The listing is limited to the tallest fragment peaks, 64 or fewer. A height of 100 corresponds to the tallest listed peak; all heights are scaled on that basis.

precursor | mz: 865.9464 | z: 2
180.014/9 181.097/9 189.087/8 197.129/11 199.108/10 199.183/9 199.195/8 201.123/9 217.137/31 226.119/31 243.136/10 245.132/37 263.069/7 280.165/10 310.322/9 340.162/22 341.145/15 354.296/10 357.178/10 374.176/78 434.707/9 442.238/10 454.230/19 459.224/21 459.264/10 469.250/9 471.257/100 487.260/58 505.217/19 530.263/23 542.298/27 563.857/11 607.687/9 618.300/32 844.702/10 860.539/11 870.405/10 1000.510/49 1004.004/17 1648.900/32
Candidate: MIEIMLPVFDAPQNL
Certainty: 0.99
Modifications: none | Formula: C79H127N17O22S2 | Precursor error: -0.0 ppm | Bonds covered: 7 of 14 | Protein: Pyruvate decarboxylase isozyme 1 (PDC1, P06169) | Residues: 535-549 | Termini: one end was not made by the enzyme | Stretches of unproven order: M1-I2, P7-D10, P12-L15
Peak labels:
180.014/9[unassigned] 181.097/9[unassigned] 189.087/8[unassigned] 197.129/11[internal PV] 199.108/10[unassigned] 199.183/9[unassigned] 199.195/8[unassigned] 201.123/9[unassigned] 217.137/31[a_2] 226.119/31[internal PQ] 243.136/10[internal IE] 245.132/37[b_2] 263.069/7[unassigned] 280.165/10[unassigned] 310.322/9[unassigned] 340.162/22[internal PQN] 341.145/15[unassigned] 354.296/10[unassigned] 357.178/10[y_3-17] 374.176/78[b_3] 434.707/9[unassigned] 442.238/10[unassigned] 454.230/19[y_4-17] 459.224/21[internal PVFD] 459.264/10[a_4] 469.250/9[b_4-18] 471.257/100[y_4] 487.260/58[b_4] 505.217/19[unassigned] 530.263/23[internal PVFDA] 542.298/27[y_5] 563.857/11[unassigned] 607.687/9[unassigned] 618.300/32[b_5] 844.702/10[unassigned] 860.539/11[unassigned] 870.405/10[unassigned] 1000.510/49[y_9] 1004.004/17[unassigned] 1648.900/32[unassigned]

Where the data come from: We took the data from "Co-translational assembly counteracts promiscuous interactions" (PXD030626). Organism(s): Saccharomyces cerevisiae. Digestion enzyme: trypsin. The spectra were recorded on Orbitrap Fusion Lumos. These are deconvoluted peaks, so an ion of higher charge, the precursor included, can appear at its 1+ m/z.